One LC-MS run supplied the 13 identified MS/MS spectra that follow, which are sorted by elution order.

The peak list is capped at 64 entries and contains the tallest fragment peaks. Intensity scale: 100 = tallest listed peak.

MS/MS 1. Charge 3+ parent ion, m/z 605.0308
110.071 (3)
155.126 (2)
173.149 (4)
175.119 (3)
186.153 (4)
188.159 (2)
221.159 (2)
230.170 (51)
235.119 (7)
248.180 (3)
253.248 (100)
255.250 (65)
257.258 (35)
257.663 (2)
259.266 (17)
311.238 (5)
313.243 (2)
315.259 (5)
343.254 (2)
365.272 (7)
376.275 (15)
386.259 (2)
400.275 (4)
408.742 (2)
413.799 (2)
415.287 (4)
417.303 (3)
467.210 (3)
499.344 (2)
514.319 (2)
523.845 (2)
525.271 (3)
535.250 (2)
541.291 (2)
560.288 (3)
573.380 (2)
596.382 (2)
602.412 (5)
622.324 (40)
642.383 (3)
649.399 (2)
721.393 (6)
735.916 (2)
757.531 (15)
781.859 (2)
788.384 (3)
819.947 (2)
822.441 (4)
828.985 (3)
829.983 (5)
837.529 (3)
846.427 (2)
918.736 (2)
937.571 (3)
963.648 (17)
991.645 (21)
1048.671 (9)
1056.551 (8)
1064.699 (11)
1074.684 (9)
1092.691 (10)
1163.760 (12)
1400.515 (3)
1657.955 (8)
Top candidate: [+229.1629]-IGK[+229.1629]PHTVPC[+45.9877]K[+229.1629]
Confidence in the match: 0.90
Other candidates: nothing close
Interpreted peaks: imm. H 110.071; cleaved tag 230.170; a1 315.259; b1 343.254; y1 376.275; b2 400.275; y2 525.271; b7^2 596.382; y3 622.324; internal GK[+229.1629]PH 649.399; y4 721.393; y9^2 735.916; b3 757.531; y5 822.441; a5 963.648; b5 991.645; y7 1056.551; a6 1064.699; b6-18 1074.684; b6 1092.691

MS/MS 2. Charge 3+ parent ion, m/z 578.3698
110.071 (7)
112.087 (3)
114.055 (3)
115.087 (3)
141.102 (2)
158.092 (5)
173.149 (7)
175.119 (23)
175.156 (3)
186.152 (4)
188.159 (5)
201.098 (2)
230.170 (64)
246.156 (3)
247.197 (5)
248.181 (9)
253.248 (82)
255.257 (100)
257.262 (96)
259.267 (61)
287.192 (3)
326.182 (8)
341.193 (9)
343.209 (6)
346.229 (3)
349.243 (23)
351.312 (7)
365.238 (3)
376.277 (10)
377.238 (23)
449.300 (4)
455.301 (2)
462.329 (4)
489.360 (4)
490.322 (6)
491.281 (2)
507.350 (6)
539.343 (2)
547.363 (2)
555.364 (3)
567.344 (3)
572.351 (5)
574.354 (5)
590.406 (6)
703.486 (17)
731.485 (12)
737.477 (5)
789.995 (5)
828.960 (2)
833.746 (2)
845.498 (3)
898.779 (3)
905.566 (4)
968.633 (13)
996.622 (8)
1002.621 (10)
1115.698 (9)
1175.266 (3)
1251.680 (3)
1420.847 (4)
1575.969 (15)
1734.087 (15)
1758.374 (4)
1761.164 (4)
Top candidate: (tmt)-GSK(tmt)PPAFTLK(tmt)
Confidence in the match: 0.90
Other candidates: nothing close
Interpreted peaks: cleaved tag 230.170; b1 287.192; a2 346.229; y1 376.277; y2 489.360; b7^2 572.351; y3 590.406; a3 703.486; b3 731.485; y4 737.477; y6 905.566; a6 968.633; b6 996.622; y7 1002.621

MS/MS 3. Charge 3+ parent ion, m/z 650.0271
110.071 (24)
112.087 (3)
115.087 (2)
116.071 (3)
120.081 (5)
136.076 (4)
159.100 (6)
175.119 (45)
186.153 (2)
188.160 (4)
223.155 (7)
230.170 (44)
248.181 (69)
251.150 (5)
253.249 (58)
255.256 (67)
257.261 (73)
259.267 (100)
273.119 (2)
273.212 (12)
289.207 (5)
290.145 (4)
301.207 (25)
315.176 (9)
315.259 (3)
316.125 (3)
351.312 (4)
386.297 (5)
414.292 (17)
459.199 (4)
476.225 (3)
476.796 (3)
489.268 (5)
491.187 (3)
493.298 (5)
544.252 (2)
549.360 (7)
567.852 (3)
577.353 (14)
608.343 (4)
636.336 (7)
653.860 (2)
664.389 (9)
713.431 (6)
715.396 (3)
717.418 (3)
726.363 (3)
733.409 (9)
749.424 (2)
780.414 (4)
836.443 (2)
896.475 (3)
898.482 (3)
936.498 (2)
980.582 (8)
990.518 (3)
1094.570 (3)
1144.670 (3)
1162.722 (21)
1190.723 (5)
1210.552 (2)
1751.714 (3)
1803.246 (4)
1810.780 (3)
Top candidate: (tmt)-MAGFLSENRPVQTLR
Confidence in the match: 0.90
Other candidates: nothing close
Interpreted peaks: imm. R-17 112.087; imm. F 120.081; y1 175.119; cleaved tag 230.170; b3 489.268; a4 608.343; b4 636.336; y6 713.431; b5 749.424; b12^2 780.414

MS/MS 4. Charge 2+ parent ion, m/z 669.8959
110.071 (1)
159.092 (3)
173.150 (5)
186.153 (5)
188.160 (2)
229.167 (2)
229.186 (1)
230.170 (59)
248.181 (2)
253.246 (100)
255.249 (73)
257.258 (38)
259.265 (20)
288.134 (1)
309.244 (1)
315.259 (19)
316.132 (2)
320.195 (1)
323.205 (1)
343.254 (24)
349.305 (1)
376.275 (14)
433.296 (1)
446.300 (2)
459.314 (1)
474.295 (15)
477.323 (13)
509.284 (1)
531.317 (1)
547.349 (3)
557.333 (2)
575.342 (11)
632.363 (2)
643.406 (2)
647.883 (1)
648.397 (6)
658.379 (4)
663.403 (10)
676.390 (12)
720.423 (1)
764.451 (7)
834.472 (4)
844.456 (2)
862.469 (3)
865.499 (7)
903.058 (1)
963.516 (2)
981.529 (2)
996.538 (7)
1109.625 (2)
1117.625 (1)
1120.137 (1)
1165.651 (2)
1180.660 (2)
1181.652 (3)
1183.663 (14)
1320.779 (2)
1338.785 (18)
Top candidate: (tmt)-LMTTWTK(tmt)
Confidence in the match: 0.99
Other candidates: nothing close
Interpreted peaks: imm. W 159.092; cleaved tag 230.170; a1 315.259; b1 343.254; y1 376.275; a2 446.300; y2-18 459.314; b2 474.295; y2 477.323; a3 547.349; b3-18 557.333; b3 575.342; a4 648.397; b4-18 658.379; y3 663.403; b4 676.390; y4 764.451; a5 834.472; b5-18 844.456; b5 862.469; y5 865.499; b6 963.516; y6 996.538; precursor 1338.785

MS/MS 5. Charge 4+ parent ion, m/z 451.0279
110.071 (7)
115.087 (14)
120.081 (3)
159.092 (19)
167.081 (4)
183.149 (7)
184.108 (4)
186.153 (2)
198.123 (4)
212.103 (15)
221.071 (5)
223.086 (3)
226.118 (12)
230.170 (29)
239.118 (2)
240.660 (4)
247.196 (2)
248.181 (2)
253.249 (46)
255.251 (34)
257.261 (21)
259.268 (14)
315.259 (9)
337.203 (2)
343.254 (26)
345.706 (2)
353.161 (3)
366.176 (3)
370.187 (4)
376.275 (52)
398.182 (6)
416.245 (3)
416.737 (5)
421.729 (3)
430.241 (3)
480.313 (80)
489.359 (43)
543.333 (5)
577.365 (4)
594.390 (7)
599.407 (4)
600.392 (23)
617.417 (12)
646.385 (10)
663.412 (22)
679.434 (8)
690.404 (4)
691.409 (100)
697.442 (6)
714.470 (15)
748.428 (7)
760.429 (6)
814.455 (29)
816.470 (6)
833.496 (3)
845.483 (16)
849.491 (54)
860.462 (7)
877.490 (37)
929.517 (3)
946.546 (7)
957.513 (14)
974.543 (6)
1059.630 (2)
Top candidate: (tmt)-LHPNWPIPQLK(tmt)
Confidence in the match: 0.99
Other candidates: nothing close
Interpreted peaks: imm. H 110.071; imm. W 159.092; internal PN-28 184.108; internal PQ-28 198.123; internal PN 212.103; internal PQ 226.118; cleaved tag 230.170; b2^2 240.660; a1 315.259; b4-18^2 337.203; b1 343.254; y1 376.275; internal PNW 398.182; b5-18^2 430.241; b2 480.313; y2 489.359; b3 577.365; y3-18 599.407; y3-17 600.392; y3 617.417; a4 663.412; b4 691.409; y4-17 697.442; y4 714.470; a5 849.491; b5-17 860.462; b5 877.490; a6 946.546; b6-17 957.513; b6 974.543

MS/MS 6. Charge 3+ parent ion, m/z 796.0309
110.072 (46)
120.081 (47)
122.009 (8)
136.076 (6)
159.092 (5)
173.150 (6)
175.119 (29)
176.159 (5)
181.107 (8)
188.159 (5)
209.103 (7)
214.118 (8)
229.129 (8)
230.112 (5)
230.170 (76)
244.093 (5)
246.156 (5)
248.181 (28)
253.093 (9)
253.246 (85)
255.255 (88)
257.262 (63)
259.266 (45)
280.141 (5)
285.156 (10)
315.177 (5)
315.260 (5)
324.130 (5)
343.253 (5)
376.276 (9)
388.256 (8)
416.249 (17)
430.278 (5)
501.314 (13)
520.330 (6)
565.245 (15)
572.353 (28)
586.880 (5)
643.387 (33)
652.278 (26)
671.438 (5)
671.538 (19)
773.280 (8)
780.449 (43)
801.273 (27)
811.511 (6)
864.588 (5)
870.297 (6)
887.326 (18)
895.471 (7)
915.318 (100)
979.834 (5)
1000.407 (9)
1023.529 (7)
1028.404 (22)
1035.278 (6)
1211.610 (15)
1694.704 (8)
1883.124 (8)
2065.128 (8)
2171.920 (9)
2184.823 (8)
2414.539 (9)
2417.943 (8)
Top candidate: [+229.1629]-WC[+45.9877]SC[+45.9877]NIFSTQDHAAAAIAR
Confidence in the match: 0.90
Other candidates: nothing close
Interpreted peaks: imm. H 110.072; imm. F 120.081; imm. W 159.092; y1 175.119; internal HA-28 181.107; internal HA 209.103; internal AAA 214.118; y2-17 229.129; internal TQ 230.112; cleaved tag 230.170; internal QD 244.093; y2 246.156; internal DH 253.093; internal HAA 280.141; internal AAAA 285.156; internal DHA 324.130; a1 388.256; b1 416.249; y4 430.278; y5 501.314; b2 565.245; y6 572.353; y7 643.387; b3 652.278; a4 773.280; y8 780.449; b4 801.273; a5 887.326; y9 895.471; b5 915.318; a6 1000.407; y10 1023.529; b6 1028.404; y12 1211.610

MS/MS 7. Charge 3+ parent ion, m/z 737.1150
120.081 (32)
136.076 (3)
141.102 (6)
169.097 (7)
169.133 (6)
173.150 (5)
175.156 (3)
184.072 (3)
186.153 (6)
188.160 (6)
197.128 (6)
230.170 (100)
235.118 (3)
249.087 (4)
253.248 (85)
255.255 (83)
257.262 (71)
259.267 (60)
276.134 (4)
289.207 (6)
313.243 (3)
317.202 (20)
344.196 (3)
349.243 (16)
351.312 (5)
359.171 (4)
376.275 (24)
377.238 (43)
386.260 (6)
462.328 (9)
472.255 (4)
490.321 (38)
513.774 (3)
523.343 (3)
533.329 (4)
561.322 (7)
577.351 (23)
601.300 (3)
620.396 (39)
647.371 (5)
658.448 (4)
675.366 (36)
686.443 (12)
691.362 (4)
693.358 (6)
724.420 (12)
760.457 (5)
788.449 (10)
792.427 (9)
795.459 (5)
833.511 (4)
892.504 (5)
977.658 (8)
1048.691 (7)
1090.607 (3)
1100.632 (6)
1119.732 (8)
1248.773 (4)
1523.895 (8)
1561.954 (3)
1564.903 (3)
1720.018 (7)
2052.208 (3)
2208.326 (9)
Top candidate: (tmt)-FLPVFQEAAK(tmt)PFK(tmt)
Confidence in the match: 0.99
Other candidates: nothing close
Interpreted peaks: imm. F 120.081; cleaved tag 230.170; internal PVF 344.196; a1 349.243; y1 376.275; b1 377.238; a2 462.328; internal PVFQ 472.255; b2 490.321; y2 523.343; internal PVFQE 601.300; y3 620.396; a4 658.448; b4 686.443; b5 833.511; y4 977.658; y5 1048.691; b7 1090.607; y6 1119.732; y7 1248.773; y9 1523.895; y11 1720.018

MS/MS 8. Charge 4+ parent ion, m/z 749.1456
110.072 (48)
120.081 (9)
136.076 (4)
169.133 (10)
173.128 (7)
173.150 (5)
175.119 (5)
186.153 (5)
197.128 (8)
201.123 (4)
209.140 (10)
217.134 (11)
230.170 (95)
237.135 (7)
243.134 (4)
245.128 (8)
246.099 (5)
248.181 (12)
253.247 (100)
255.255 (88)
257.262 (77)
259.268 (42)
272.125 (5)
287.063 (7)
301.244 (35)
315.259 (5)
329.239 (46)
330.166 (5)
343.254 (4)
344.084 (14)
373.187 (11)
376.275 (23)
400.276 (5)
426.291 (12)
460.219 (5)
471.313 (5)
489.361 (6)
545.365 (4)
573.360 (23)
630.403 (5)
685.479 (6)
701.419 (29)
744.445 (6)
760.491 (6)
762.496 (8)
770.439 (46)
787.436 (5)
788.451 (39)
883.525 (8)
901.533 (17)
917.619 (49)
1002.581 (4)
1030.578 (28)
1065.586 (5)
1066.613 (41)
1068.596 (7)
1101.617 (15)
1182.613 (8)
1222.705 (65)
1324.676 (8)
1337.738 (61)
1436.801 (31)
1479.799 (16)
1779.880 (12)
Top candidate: [+229.1629]-VPFQSLEALGC[+45.9877]HVDGVC[+45.9877]PSK[+229.1629]K[+229.1629]
Confidence in the match: 0.90
Other candidates: nothing close
Interpreted peaks: imm. H 110.072; imm. F 120.081; internal SL-28 173.128; internal SL 201.123; internal HV-28 209.140; internal PF-28 217.134; cleaved tag 230.170; internal HV 237.135; internal LE 243.134; internal PF 245.128; internal VDG 272.125; internal C[+45.9877]H 287.063; a1 301.244; b1 329.239; internal SLE 330.166; internal GC[+45.9877]H 344.084; internal PFQ 373.187; y1 376.275; b2 426.291; internal PFQS 460.219; a3 545.365; b3 573.360; b4 701.419; b5-18 770.439; y10^2 787.436; b5 788.451; b6-18 883.525; b6 901.533; y4 917.619; a7 1002.581; b7 1030.578; y5 1066.613; b8 1101.617; y7 1222.705; y8 1337.738; y9 1436.801; y12 1779.880

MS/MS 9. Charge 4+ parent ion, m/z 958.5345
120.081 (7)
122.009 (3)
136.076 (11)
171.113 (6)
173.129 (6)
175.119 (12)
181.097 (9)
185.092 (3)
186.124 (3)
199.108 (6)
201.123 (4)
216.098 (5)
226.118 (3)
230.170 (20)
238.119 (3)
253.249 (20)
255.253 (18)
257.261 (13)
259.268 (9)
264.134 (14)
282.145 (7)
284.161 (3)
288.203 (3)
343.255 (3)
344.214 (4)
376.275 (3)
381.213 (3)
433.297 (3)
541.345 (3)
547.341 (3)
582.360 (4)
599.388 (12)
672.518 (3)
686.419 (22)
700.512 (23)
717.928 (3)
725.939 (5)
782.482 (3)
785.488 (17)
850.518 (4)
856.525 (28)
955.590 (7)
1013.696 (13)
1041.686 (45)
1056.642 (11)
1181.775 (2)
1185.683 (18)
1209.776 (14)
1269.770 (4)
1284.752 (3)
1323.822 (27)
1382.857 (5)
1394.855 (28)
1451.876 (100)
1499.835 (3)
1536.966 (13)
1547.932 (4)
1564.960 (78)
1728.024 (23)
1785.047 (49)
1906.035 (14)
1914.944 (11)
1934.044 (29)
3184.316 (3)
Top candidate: [+229.1629]-LK[+229.1629]PPFPANAGLYGC[+45.9877]PTTVTNVETVAVSPTILR
Confidence in the match: 0.90
Other candidates: nothing close
Interpreted peaks: imm. F 120.081; imm. Y 136.076; internal GL 171.113; internal TV-28 173.129; y1 175.119; internal PT-18 181.097; internal SP 185.092; internal PT 199.108; internal TV 201.123; internal TN 216.098; cleaved tag 230.170; internal VSP 284.161; y2 288.203; b1 343.255; y5-17 582.360; y5 599.388; a2 672.518; y6 686.419; b2 700.512; b10-17^2 717.928; y7 785.488; y8 856.525; y9 955.590; a5 1013.696; b5 1041.686; y10 1056.642; a7 1181.775; y11 1185.683; b7 1209.776; y12 1284.752; b8 1323.822; b9 1394.855; b10 1451.876; y14 1499.835; a11 1536.966; b11-17 1547.932; b11 1564.960; b12 1728.024; b13 1785.047; b14 1934.044

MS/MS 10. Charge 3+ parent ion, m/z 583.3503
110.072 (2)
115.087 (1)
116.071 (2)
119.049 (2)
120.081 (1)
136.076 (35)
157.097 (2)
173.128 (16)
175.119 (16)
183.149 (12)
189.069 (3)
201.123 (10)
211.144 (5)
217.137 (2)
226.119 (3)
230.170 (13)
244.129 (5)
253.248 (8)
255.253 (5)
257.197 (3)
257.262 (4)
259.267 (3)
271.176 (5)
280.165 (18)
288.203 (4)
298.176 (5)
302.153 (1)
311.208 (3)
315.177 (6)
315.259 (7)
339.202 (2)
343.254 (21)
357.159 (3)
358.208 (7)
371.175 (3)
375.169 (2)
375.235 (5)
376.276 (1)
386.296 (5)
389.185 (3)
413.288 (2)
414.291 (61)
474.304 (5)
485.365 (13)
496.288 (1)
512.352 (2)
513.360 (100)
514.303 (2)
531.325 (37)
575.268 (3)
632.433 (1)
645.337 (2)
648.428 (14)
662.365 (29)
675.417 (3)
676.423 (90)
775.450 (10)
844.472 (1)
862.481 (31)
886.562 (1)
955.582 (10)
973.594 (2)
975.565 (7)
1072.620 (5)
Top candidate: (tmt)-LAVYPLSLMGVSIR
Confidence in the match: 0.99
Other candidates: nothing close
Interpreted peaks: imm. Y 136.076; internal GV 157.097; internal LS-28 173.128; y1 175.119; internal PL-28 183.149; internal MG 189.069; internal LS 201.123; internal PL 211.144; internal GVS-18 226.119; cleaved tag 230.170; internal GVS 244.129; y2-17 271.176; internal PLS-18 280.165; y2 288.203; internal PLS 298.176; internal LMG 302.153; a1 315.259; b1 343.254; y3-17 358.208; internal MGVS 375.169; y3 375.235; a2 386.296; internal SLMG 389.185; b2 414.291; y4 474.304; a3 485.365; b3 513.360; y5-17 514.303; y5 531.325; y6-17 645.337; a4 648.428; y6 662.365; b4 676.423; y7 775.450; y8-18 844.472; y8 862.481; b6 886.562; b7-18 955.582; b7 973.594; y9 975.565; y10 1072.620

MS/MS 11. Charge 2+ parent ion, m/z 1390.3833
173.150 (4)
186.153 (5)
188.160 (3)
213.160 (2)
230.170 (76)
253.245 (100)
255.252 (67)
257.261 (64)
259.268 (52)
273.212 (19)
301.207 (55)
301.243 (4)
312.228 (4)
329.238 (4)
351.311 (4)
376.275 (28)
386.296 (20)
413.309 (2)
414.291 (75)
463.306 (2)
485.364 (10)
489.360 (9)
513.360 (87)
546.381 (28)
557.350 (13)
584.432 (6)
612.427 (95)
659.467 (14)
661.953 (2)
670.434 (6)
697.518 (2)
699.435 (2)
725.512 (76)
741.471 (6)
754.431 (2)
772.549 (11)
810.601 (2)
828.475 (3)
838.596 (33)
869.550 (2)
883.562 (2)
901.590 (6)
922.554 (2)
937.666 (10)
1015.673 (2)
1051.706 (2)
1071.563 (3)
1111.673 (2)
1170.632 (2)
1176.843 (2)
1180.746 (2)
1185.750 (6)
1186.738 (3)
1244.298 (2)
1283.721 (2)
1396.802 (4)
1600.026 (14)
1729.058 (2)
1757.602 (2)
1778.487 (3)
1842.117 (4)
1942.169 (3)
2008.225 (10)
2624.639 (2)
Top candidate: (tmt)-AIVVLLVNEGK(tmt)GNLELLGLK(tmt)
Confidence in the match: 0.99
Other candidates: nothing close
Interpreted peaks: internal IV 213.160; cleaved tag 230.170; a1 273.212; b1 301.207; internal IVV 312.228; y1 376.275; a2 386.296; b2 414.291; a3 485.364; y2 489.360; b3 513.360; y3 546.381; a4 584.432; b4 612.427; y4 659.467; a5 697.518; b5 725.512; y5 772.549; a6 810.601; b6 838.596; y6 901.590; b7 937.666; b8 1051.706; b9 1180.746; y9 1185.750; y11 1600.026; y12 1729.058; y14 1942.169; b15 2008.225

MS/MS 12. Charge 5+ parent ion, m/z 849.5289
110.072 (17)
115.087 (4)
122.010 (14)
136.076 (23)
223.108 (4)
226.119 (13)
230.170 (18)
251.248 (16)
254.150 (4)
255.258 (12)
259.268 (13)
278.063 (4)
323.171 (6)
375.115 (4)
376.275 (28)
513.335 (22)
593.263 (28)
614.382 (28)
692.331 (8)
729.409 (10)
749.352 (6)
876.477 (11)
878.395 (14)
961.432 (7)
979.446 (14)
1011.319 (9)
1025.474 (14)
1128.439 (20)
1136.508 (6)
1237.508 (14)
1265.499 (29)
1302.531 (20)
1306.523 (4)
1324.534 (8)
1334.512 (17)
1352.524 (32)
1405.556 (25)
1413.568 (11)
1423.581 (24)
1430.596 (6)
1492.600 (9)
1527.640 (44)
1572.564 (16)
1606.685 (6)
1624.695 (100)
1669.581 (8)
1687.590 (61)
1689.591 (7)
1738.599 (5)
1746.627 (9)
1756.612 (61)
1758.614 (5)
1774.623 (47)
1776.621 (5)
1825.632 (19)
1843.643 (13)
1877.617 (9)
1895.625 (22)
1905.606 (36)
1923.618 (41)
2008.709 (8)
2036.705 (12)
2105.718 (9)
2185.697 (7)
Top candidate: [+229.1629]-C[+45.9877]VDVGETC[+45.9877]HSAC[+45.9877]DSC[+45.9877]IC[+45.9877]ALSYPPQC[+45.9877]QC[+45.9877]FDTHK[+229.1629]
Confidence in the match: 0.90
Other candidates: nothing close
Interpreted peaks: imm. H 110.072; imm. Y 136.076; internal PQ 226.119; cleaved tag 230.170; internal QC[+45.9877] 278.063; internal PPQ 323.171; internal PQC[+45.9877] 375.115; y1 376.275; y2 513.335; b3 593.263; y3 614.382; b4 692.331; y4 729.409; b5 749.352; y5 876.477; b6 878.395; b7-18 961.432; b7 979.446; y6 1025.474; b8 1128.439; y7-17 1136.508; a9 1237.508; b9 1265.499; y8 1302.531; a10 1324.534; b10-18 1334.512; b10 1352.524; b11-18 1405.556; y9-17 1413.568; y9 1430.596; y10 1527.640; b12 1572.564; y11-18 1606.685; y11 1624.695; b13-18 1669.581; b13 1687.590; a14 1746.627; b14-18 1756.612; b14 1774.623; a15 1895.625; b15-18 1905.606; b15 1923.618; a16 2008.709; b16 2036.705; b17 2185.697

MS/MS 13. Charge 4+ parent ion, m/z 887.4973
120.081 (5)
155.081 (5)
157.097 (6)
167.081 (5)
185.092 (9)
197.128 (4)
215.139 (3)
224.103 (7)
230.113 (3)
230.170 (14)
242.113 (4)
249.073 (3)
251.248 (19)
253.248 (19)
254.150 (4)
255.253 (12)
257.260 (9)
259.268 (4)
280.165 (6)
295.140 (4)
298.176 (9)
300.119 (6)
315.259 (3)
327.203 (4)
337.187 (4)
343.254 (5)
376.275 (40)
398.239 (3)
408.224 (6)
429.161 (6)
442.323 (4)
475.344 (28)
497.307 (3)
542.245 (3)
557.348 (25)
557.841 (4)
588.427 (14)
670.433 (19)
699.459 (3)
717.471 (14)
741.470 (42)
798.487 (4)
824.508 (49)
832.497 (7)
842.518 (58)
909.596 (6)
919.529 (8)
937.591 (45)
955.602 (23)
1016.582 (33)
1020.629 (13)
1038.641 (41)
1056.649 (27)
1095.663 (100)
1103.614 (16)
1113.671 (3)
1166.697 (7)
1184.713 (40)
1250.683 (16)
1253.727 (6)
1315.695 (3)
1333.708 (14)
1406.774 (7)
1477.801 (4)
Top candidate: [+229.1629]-IVDLATLTGAC[+45.9877]VVALGPSIAGVFSPSDELVK[+229.1629]
Confidence in the match: 0.90
Other candidates: nothing close
Interpreted peaks: imm. F 120.081; internal GP 155.081; internal GV 157.097; internal PS-18 167.081; internal PS 185.092; internal TL-18 197.128; internal TL 215.139; internal GPS-18 224.103; internal TGA 230.113; cleaved tag 230.170; internal GPS 242.113; internal C[+45.9877]V 249.073; internal PSI-18 280.165; internal PSI 298.176; internal PSD 300.119; a1 315.259; b1 343.254; y1 376.275; internal PSDE 429.161; b2 442.323; y2 475.344; internal PSDEL 542.245; b3 557.348; y3 588.427; b4 670.433; y4-18 699.459; y4 717.471; b5 741.470; b6-18 824.508; y5 832.497; b6 842.518; y6 919.529; b7-18 937.591; b7 955.602; y7 1016.582; b8-18 1038.641; b8 1056.649; b9-18 1095.663; y8 1103.614; b9 1113.671; b10-18 1166.697; b10 1184.713; y9 1250.683; b11-18 1315.695; b11 1333.708; y11 1406.774; y12 1477.801

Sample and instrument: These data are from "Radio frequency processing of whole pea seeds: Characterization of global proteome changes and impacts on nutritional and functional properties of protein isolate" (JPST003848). Taxon: Lathyrus oleraceus subsp. oleraceus. Sample details: material: seed protein isolate. Proteolysis: trypsin. Instrument for these spectra: Q Exactive.